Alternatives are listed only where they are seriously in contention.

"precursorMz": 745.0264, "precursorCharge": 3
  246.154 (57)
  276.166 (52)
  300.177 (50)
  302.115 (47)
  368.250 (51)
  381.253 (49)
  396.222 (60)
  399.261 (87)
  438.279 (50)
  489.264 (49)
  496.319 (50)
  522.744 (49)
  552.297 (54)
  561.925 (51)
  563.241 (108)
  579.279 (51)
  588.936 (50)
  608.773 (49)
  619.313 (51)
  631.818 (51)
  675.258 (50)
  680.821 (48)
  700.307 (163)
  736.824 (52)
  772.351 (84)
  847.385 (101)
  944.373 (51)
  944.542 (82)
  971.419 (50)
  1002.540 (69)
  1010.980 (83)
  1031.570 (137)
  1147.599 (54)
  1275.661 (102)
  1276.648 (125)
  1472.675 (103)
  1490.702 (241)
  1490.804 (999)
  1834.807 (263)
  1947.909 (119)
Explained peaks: 246.154 [y(2) +AR] | 563.241 [y(5) +DSD] | 700.307 [y(6) +H] | 1834.807 [y(18)] | 1947.909 [y(19) +L] | 399.261 [b(4)] | 381.253 [b(4)-H2O]
Plausible peptides: {"TLALAAAM(ox)GNSGQIFAHDSDAR": "tentative, 60%"}
Neutral mass: 2232.057 Da

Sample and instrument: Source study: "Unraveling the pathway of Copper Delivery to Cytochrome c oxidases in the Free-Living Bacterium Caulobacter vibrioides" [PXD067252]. Sampled organism(s): Caulobacter vibrioides NA1000. Sample details: strain: NA1000; material: whole cells. Enzyme: trypsin. MS/MS acquired on timsTOF Pro.